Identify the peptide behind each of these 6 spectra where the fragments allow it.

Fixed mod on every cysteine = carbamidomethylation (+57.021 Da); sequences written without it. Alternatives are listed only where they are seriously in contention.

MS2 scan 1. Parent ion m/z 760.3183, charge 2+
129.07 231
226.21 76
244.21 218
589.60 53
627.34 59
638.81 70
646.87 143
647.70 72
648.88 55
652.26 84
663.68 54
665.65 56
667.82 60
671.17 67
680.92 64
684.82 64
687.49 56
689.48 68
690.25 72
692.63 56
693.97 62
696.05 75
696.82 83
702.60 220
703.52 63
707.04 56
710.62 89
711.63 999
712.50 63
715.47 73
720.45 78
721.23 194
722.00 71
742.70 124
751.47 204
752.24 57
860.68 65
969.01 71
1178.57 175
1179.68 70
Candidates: no peptide assigned
Observed mass: 1518.622 Da

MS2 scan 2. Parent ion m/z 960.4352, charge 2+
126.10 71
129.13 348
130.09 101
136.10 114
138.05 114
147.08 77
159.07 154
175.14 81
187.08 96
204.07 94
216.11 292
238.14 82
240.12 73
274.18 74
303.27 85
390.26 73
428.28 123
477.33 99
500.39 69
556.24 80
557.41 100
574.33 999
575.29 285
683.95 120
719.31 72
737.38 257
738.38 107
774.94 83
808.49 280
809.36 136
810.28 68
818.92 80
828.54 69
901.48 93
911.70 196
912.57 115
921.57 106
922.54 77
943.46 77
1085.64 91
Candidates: {"SVSKS[+79.9663]DSDLIAYPSNEK": "65%", "SVSKSDS[+79.9663]DLIAYPSNEK": "25%", "SVS[+79.9663]KSDSDLIAYPSNEK": "5%"}
The site of the modification is ambiguous.
Protein: Ankyrin repeat and sterile alpha motif domain-containing protein 1B (ANKS1B, Q7Z6G8) | Observed mass: 1918.856 Da
Peak labels (first sequence): y5+ (574.33); y1-H2O+ (129.13); y5+ 13C (575.29); y7+ (808.49); y6+ (737.38); precursor-H3PO4++ (911.70); a2+ (159.07); y7+ 13C (809.36); Imm-Y (136.10); y6+ 13C (738.38); y8+ (921.57); y4+ (477.33); b2+ (187.08); b9-H3PO4+ (901.48); b11-H3PO4+ (1085.64); y14-H3PO4++ (774.94); y5-H2O+ (556.24); y8+ 13C (922.54); y1+ (147.08); b3+ (274.18); y3+ (390.26); y6-H2O+ (719.31); b9++ (500.39)

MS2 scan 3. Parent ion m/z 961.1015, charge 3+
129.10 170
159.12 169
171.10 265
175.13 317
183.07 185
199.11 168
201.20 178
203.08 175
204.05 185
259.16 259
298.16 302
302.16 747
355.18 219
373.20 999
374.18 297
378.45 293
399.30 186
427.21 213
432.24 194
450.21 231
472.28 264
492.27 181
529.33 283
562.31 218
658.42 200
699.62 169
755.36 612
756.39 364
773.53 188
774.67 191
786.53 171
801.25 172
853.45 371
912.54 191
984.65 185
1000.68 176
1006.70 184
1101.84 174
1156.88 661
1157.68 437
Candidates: none found
Observed mass: 2880.283 Da

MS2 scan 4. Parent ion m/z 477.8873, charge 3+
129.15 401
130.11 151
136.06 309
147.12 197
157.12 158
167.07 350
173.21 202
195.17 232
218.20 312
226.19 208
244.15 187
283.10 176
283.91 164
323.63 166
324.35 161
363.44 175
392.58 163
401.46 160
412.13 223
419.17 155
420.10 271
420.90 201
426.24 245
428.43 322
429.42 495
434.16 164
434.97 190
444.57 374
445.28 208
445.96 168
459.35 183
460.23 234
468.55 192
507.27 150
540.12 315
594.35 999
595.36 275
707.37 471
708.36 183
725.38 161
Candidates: {"RSS[+79.9663]LNSISSSDAK": "60%", "RS[+79.9663]SLNSISSSDAK": "25%", "RSSLNS[+79.9663]ISSSDAK": "10%"}
The site of the modification is ambiguous.
Protein: Dual specificity calcium/calmodulin-dependent 3',5'-cyclic nucleotide phosphodiesterase 1C (PDE1C, Q14123) | Observed mass: 1430.640 Da
Peak labels (first sequence): y6+ or b12-H3PO4++ (594.35); y7+ (707.37); a1+ or y1-H2O+ (129.15); y3++ (167.07); y2+ (218.20); y4+ or b7++ (420.10); b4-H3PO4+ (426.24); precursor-H3PO4+++ (445.28); b2-H2O+ (226.19); y1+ (147.12); b2+ (244.15); y7+ 13C (708.36); b6++ (363.44); b6+ (725.38); b3-H3PO4++ (157.12); y5+ (507.27)

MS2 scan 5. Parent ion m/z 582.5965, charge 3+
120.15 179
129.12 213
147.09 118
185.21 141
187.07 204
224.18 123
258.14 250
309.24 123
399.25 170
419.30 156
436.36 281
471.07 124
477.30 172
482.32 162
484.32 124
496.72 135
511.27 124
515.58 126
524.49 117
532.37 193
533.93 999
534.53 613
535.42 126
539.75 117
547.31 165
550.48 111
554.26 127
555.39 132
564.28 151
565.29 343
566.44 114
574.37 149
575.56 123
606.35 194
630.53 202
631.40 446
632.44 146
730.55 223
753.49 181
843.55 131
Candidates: {"ADALQAGAS[+79.9663]QFETSAAK": "99%"}
Modifications: phosphorylation on S9 | Matched intensity: 22% | Observed mass: 1744.768 Da
Peak labels: b3+ (258.14); y1-H2O+ (129.12); b2+ (187.07); y6+ (606.35); y7+ (753.49); Imm-F (120.15); y5+ (477.30); y10-H3PO4++ (511.27); y1+ (147.09); y11-H3PO4++ (539.75)

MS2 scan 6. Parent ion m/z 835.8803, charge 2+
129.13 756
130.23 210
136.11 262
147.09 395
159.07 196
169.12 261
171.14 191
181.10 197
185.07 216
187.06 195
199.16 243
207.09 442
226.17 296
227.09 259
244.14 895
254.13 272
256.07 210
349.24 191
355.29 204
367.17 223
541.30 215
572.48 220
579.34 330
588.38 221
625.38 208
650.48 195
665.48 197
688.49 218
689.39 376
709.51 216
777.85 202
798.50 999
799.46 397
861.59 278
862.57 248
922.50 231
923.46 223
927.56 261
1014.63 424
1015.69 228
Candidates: {"VSSSS[+79.9663]ESEPELAQLK": "35%", "VSSS[+79.9663]SESEPELAQLK": "25%", "VSS[+79.9663]SSESEPELAQLK": "25%", "VS[+79.9663]SSSESEPELAQLK": "10%"}
The site of the modification is ambiguous.
Protein: Ankyrin-2 (ANK2, Q01484) | Observed mass: 1669.746 Da
Peak labels (first sequence): y7+ (798.50); y1-H2O+ (129.13); y9+ (1014.63); y7+ 13C (799.46); y1+ (147.09); b2-H2O+ (169.12); y8+ (927.56); y9+ 13C (1015.69); y5+ or y10++ (572.48); b3-H2O+ (256.07); a2+ (159.07); y12-H3PO4++ (650.48); b2+ (187.06)

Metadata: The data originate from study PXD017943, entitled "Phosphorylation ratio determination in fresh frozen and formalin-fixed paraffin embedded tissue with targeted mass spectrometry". Derived from Homo sapiens. Source instrument: Orbitrap Fusion Lumos. Low-resolution MS/MS; allow 0.5 m/z on fragment masses.